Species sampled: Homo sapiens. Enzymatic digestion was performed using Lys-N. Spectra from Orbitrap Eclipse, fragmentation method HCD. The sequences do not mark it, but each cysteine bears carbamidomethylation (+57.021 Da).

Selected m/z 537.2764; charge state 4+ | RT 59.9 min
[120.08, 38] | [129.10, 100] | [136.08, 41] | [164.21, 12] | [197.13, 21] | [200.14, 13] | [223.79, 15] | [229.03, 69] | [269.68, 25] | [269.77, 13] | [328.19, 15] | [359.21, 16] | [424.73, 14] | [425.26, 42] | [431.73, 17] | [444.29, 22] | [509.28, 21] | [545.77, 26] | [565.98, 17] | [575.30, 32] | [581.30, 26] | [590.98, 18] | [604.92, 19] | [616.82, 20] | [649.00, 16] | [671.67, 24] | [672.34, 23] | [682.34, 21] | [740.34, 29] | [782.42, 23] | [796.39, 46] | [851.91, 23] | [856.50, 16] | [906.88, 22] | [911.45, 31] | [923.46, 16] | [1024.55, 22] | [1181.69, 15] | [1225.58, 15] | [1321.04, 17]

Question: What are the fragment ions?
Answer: 200.14 b2 | 269.68 y4++ | 328.19 b3 | 425.26 y3 | 581.30 y9++ | 672.34 b17+++ | 682.34 y11++ | 782.42 y6 | 796.39 y13++ | 851.91 y14-NH3++ | 911.45 y7 | 1024.55 y8

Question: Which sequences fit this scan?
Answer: KAQVQLDSDHLEEDIHRL
How sure: 99%

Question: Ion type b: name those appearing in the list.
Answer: b2, b3 and b17.

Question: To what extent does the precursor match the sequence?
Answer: The calculated m/z equals 537.2776; accordingly, the error equals -2.3 ppm.

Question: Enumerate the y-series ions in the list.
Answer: y3, y4, y6, y7, y8, y9, y11 and y13.